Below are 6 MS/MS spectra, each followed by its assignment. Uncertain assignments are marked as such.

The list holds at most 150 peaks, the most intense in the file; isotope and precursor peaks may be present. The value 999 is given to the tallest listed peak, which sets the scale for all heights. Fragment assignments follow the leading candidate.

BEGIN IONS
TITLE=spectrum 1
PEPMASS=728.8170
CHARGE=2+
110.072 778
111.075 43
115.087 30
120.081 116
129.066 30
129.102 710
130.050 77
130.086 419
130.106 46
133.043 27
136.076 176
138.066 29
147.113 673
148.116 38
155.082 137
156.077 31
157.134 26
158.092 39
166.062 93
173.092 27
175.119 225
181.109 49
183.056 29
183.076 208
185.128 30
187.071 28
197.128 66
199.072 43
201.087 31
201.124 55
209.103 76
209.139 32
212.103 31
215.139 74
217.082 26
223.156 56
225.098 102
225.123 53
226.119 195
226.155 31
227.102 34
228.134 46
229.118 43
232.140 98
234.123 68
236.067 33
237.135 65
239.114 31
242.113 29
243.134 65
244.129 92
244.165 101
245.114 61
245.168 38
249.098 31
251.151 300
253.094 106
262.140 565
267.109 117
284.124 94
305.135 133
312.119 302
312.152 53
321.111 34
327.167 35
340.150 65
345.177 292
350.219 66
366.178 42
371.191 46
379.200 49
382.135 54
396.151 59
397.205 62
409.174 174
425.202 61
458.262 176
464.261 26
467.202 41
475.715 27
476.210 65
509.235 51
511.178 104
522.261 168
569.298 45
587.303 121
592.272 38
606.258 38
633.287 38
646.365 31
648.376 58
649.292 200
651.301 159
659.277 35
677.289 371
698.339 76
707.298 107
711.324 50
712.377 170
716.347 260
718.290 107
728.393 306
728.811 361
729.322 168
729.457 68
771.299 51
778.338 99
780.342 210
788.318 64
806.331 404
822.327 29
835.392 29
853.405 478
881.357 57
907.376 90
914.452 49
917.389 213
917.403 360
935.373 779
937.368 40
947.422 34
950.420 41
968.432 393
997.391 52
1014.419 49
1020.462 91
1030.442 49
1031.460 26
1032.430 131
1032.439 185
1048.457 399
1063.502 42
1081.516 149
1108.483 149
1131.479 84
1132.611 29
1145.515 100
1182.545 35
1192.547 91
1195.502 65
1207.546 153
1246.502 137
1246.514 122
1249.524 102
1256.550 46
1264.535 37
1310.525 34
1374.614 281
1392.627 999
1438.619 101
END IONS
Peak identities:
147.11 y1
262.14 y2
409.17 y3
522.26 y4
651.30 y5
780.34 y6
917.40 y7
1032.43 y8
1145.52 y9
183.08 b2
312.12 b3
425.20 b4
677.29 b6
806.33 b7
935.37 b8
1048.46 b9
1195.50 b10
1310.53 b11
129.10 y1-18
130.09 y1-17
244.13 y2-18
245.11 y2-17
345.18 y3-64
458.26 y4-64
587.30 y5-64
633.29 y5-18
716.35 y6-64
853.41 y7-64
968.43 y8-64
1014.42 y8-18
1081.52 y9-64
1256.55 y10-18
659.28 b6-18
788.32 b7-18
1030.44 b9-18
1246.51 b11-64
155.08 a2
284.12 a3
397.21 a4
649.29 a6
778.34 a7
907.38 a8
1020.46 a9
728.81 precursor^2
173.09 int. AE-28
201.09 int. AE
201.12 int. LD-28
215.14 int. EL-28
225.10 int. DH-28
225.12 int. EL-18
229.12 int. LD
239.11 int. HE-28
243.13 int. EL
249.10 int. HE-18
253.09 int. DH
267.11 int. HE
366.18 int. LDH
382.14 int. DHE
396.15 int. HEE
509.24 int. HEEL
511.18 int. DHEE
110.07 imm(H)
111.08 imm(H) M+1
130.11 y1-18 M+1
148.12 y1 M+1
First choice: (pyro)-QAELDHEELM(ox)DK
Assignment confidence: 0.55
Runners-up: (pyro)-QAEIDHEELM(ox)DK 0.40
The sequence fits with Ile and with Leu.

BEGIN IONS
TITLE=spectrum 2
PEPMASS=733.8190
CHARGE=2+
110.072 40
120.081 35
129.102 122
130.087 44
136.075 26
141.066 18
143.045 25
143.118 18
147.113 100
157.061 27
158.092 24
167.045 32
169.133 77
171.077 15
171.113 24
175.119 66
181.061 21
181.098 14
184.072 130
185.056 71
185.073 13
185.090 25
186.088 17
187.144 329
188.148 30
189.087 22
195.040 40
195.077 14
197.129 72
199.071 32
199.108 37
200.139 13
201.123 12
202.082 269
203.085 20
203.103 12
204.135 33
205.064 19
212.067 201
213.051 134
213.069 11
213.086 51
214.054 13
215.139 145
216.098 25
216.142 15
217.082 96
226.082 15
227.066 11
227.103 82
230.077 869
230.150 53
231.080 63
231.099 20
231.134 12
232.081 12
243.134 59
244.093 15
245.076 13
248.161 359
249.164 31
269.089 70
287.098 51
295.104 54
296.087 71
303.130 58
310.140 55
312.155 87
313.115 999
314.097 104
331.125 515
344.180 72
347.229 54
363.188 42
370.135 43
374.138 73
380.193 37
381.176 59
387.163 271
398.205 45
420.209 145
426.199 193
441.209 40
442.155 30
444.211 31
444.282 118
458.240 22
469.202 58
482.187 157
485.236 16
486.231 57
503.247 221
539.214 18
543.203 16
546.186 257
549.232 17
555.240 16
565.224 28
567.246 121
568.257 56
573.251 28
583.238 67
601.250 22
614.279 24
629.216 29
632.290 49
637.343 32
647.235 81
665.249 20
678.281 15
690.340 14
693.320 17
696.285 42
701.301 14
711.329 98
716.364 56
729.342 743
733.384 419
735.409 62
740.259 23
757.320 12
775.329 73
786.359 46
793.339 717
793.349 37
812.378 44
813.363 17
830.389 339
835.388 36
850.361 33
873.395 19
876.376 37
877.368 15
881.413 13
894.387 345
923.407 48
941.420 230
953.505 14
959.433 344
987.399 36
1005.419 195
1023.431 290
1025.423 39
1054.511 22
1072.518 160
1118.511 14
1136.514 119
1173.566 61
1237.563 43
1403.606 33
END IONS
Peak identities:
147.11 y1
248.16 y2
363.19 y3
420.21 y4
567.25 y5
696.29 y6
793.34 y7
894.39 y8
1023.43 y9
1136.51 y10
1237.56 y11
230.08 b2
331.13 b3
444.21 b4
573.25 b5
129.10 y1-18
130.09 y1-17
230.15 y2-18
231.13 y2-17
503.25 y5-64
549.23 y5-18
632.29 y6-64
678.28 y6-18
729.34 y7-64
775.33 y7-18
830.39 y8-64
876.38 y8-18
877.37 y8-17
959.43 y9-64
1005.42 y9-18
1072.52 y10-64
1118.51 y10-18
1173.57 y11-64
212.07 b2-18
213.05 b2-17
313.12 b3-18
314.10 b3-17
426.20 b4-18
555.24 b5-18
202.08 a2
303.13 a3
171.11 int. TP-28
181.10 int. TP-18
187.14 int. TI-28
189.09 int. DT-28
197.13 int. TI-18
199.07 int. DT-18
199.11 int. TP
203.10 int. ET-28
205.06 int. M(ox)G
213.09 int. ET-18
215.14 int. TI
217.08 int. DT
227.10 int. PE
231.10 int. ET
243.13 int. IE
344.18 int. TIE
374.14 int. PEM(ox)
546.19 int. PEM(ox)GD
647.24 int. PEM(ox)GDT
188.15 int. TI-28 M+1
203.09 a2 M+1
213.07 b2-18 M+1
214.05 b2-17 M+1
216.14 int. TI M+1
231.08 b2 M+1
232.08 b2 M+2
249.16 y2 M+1
First choice: NDTIETPEM(ox)GDTK
Assignment confidence: 0.99
Molecular formula: C58H95N15O27S; Error: -0.5 ppm; Protein match: WD repeat-containing protein 47 isoform X1 (LOC118269030, A0A9R0E7G7)

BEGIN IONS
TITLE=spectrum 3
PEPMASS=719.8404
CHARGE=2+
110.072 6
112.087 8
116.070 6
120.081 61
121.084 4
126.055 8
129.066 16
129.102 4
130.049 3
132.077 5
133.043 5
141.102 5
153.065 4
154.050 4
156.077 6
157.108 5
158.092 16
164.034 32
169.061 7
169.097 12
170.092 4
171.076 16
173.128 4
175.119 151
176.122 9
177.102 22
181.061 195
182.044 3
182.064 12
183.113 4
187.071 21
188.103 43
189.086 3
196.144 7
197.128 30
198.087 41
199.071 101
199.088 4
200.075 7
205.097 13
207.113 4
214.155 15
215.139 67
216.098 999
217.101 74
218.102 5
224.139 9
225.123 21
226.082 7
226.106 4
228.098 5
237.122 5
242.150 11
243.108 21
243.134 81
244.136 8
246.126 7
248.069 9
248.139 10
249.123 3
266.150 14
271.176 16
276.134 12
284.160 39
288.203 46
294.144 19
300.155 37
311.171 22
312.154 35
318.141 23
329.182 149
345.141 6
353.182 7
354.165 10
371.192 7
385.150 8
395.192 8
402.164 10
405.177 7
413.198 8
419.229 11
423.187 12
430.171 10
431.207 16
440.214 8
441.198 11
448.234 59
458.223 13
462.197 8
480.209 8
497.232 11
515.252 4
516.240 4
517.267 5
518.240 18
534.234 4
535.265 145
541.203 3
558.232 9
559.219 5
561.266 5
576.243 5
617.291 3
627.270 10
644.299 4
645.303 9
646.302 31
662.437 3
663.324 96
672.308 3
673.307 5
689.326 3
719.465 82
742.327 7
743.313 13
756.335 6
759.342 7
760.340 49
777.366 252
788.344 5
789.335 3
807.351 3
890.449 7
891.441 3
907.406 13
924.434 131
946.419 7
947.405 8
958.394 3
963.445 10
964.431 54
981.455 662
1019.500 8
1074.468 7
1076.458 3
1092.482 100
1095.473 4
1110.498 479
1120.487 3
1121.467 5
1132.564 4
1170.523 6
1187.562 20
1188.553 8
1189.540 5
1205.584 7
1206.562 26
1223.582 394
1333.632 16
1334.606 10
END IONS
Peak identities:
175.12 y1
288.20 y2
448.23 y3
535.27 y4
663.32 y5
777.37 y6
924.43 y7
981.46 y8
1110.50 y9
1223.58 y10
216.10 b2
329.18 b3
458.22 b4
157.11 y1-18
158.09 y1-17
271.18 y2-17
431.21 y3-17
518.24 y4-17
646.30 y5-17
760.34 y6-17
907.41 y7-17
963.45 y8-18
964.43 y8-17
1092.48 y9-18
1206.56 y10-17
1333.63 y11-18
1334.61 y11-17
198.09 b2-18
199.07 b2-17
311.17 b3-18
312.15 b3-17
440.21 b4-18
441.20 b4-17
497.23 b5-18
644.30 b6-18
188.10 a2
169.06 int. EG-18
177.10 int. GF-28
187.07 int. EG
205.10 int. GF
214.16 int. QL-28
215.14 int. LE-28
225.12 int. LE-18
242.15 int. QL
243.11 int. NQ
243.13 int. LE
248.07 int. SC(cam)
300.16 int. LEG
353.18 int. QLE-18
371.19 int. QLE
112.09 imm(R-17)
120.08 imm(F)
133.04 imm(C(cam))
121.08 imm(F) M+1
176.12 y1 M+1
200.08 b2-17 M+1
217.10 b2 M+1
218.10 b2 M+2
244.14 int. LE M+1
First choice: SQLEGFNQSC(cam)LR
Assignment confidence: 0.99
Molecular formula: C59H95N19O21S; Error: -0.6 ppm

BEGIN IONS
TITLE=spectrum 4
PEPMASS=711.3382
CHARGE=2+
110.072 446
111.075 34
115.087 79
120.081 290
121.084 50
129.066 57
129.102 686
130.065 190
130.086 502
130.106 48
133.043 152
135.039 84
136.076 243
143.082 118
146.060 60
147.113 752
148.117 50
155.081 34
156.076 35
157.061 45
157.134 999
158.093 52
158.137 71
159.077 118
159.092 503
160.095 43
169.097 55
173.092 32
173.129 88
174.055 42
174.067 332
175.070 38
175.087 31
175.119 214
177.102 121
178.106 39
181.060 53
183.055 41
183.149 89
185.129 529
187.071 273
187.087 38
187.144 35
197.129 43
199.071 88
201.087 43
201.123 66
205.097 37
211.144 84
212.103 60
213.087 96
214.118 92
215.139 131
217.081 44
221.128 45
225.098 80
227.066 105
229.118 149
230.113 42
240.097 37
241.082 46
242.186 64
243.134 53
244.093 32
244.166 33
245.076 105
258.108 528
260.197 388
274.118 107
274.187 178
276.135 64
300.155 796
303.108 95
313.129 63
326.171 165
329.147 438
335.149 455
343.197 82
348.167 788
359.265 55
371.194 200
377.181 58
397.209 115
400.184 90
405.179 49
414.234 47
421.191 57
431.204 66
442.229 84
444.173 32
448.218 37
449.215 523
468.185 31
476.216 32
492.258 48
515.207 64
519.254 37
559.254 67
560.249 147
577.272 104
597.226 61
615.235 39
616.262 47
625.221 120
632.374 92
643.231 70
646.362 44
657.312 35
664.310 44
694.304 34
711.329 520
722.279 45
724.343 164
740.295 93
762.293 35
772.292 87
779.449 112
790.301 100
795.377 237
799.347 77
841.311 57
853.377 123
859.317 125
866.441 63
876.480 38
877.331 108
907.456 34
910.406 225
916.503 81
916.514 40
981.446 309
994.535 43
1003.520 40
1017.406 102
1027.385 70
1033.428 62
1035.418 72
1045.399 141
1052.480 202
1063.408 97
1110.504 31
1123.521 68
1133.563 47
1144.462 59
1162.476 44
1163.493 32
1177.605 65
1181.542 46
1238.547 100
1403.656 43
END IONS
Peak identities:
147.11 y1
260.20 y2
359.27 y3
632.37 y5
779.45 y6
916.50 y7
1177.61 y10
245.08 b2
643.23 b6
790.30 b7
877.33 b8
1063.41 b9
1162.48 b10
129.10 y1-18
130.09 y1-17
242.19 y2-18
227.07 b2-18
625.22 b6-18
772.29 b7-18
859.32 b8-18
1045.40 b9-18
1144.46 b10-18
217.08 a2
615.24 a6
1035.42 a9
110.07 imm(H)
120.08 imm(F)
159.09 imm(W)
111.08 imm(H) M+1
121.08 imm(F) M+1
130.11 y1-18 M+1
148.12 y1 M+1
160.10 imm(W) M+1
First choice: EDSSSHFSWVLK
Assignment confidence: 0.99
Molecular formula: C64H92N16O21; Error: -0.3 ppm; Protein match: Protein phosphatase 1B (LOC118275876, A0A2H1V8M8)

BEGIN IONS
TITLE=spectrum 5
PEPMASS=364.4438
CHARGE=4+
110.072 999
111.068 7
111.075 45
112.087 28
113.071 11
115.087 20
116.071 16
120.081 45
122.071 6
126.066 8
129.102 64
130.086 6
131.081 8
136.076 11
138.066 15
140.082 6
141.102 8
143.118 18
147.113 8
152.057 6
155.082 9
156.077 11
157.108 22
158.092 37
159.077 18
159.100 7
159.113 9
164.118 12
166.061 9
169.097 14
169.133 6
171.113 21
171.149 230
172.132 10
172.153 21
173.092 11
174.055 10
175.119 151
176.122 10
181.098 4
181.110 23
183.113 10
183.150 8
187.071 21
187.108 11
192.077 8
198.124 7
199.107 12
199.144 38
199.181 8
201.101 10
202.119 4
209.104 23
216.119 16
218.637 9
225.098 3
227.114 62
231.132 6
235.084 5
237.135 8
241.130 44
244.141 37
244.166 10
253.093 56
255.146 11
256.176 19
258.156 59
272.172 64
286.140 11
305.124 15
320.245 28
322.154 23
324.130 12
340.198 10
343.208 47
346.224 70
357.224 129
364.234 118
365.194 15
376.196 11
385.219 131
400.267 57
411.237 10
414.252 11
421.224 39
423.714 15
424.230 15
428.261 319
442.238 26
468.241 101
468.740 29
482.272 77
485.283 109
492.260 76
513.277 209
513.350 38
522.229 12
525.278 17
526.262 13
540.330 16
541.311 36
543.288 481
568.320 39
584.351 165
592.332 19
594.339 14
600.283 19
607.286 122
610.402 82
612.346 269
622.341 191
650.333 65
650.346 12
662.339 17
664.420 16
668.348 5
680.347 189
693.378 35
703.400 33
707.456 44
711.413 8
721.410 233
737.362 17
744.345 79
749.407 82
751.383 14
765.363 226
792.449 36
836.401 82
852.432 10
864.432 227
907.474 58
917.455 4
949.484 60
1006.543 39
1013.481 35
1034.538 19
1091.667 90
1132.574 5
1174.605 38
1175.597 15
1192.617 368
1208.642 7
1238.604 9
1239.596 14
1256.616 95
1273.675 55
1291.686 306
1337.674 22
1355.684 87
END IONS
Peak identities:
175.12 y1
322.15 y2
421.22 y3
492.26 y4
607.29 y5
744.35 y6
1013.48 y9
1256.62 y11
1355.68 y12
199.14 b2
711.41 b7
1034.54 b10
157.11 y1-18
158.09 y1-17
258.16 y2-64
305.12 y2-17
357.22 y3-64
428.26 y4-64
543.29 y5-64
680.35 y6-64
751.38 y7-64
852.43 y8-64
949.48 y9-64
1192.62 y11-64
1238.60 y11-18
1239.60 y11-17
1291.69 y12-64
1337.67 y12-18
171.15 a2
1006.54 a10
286.14 int. DAV
324.13 int. AHD
343.21 int. VSR
442.24 int. SRPT
522.23 int. PTAHD
110.07 imm(H)
112.09 imm(R-17)
111.08 imm(H) M+1
172.15 a2 M+1
176.12 y1 M+1
First choice: VVSRPTAHDAVM(ox)R
Assignment confidence: 0.99
Molecular formula: C60H103N21O19S; Error: +0.1 ppm

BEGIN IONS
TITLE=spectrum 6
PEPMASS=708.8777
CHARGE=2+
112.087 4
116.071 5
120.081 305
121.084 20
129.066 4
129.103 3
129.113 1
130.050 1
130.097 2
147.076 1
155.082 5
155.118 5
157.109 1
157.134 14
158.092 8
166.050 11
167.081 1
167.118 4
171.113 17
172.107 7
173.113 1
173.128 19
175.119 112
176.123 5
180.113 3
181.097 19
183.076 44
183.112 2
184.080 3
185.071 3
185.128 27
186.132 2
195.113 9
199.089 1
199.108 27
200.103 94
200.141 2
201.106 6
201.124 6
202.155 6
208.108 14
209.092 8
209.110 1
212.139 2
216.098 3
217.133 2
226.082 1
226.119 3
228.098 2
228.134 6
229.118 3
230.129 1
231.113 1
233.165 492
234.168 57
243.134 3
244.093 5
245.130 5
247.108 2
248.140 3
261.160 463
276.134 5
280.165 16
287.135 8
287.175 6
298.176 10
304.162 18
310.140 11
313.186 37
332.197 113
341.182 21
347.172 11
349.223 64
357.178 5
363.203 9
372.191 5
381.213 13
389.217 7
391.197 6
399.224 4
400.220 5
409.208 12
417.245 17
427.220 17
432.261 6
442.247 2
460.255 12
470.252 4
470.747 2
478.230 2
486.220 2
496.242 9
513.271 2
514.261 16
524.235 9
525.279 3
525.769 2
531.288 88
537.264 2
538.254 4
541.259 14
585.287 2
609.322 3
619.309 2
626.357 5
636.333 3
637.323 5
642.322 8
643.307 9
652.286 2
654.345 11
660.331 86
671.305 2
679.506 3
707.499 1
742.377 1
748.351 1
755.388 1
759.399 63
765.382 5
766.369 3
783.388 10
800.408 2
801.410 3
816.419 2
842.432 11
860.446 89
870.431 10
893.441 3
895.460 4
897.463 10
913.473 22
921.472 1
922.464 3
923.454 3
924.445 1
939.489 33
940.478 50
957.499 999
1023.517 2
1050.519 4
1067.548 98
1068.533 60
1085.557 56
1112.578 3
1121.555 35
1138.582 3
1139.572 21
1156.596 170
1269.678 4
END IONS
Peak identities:
175.12 y1
304.16 y2
417.25 y3
531.29 y4
660.33 y5
759.40 y6
860.45 y7
957.50 y8
1085.56 y9
1156.60 y10
1269.68 y11
261.16 b2
332.20 b3
460.26 b4
157.11 y1-18
158.09 y1-17
287.14 y2-17
400.22 y3-17
514.26 y4-17
642.32 y5-18
643.31 y5-17
742.38 y6-17
842.43 y7-18
939.49 y8-18
940.48 y8-17
470.25 y8-18^2
1067.55 y9-18
1068.53 y9-17
1138.58 y10-18
1139.57 y10-17
442.25 b4-18
233.17 a2
432.26 a4
157.13 int. LA-28
171.11 int. PT-28
172.11 int. AQ-28
173.13 int. TV-28
181.10 int. PT-18
183.11 int. TV-18
185.13 int. LA
199.11 int. PT
200.10 int. AQ
200.14 int. NL-28
201.12 int. TV
216.10 int. EN-28
226.08 int. EN-18
226.12 int. QP
228.13 int. NL
229.12 int. VE
243.13 int. LE
244.09 int. EN
280.17 int. PTV-18
298.18 int. PTV
313.19 int. LAQ
357.18 int. ENL
427.22 int. PTVE
486.22 int. ENLE
541.26 int. PTVEN
654.35 int. PTVENL
112.09 imm(R-17)
120.08 imm(F)
129.11 imm(R)
121.08 imm(F) M+1
176.12 y1 M+1
186.13 int. LA M+1
201.11 int. AQ M+1
234.17 a2 M+1
First choice: FLAQPTVENLER
Assignment confidence: 0.99
Molecular formula: C63H101N17O20; Error: -0.0 ppm

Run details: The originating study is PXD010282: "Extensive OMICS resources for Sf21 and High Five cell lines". Species listed for the study: Spodoptera frugiperda and Trichoplusia ni. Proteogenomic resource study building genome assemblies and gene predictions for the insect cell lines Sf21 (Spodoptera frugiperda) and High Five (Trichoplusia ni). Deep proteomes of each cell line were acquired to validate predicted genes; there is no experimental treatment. The digestion used trypsin. Fragments with a clear isotope pattern were recalculated as singly charged ions.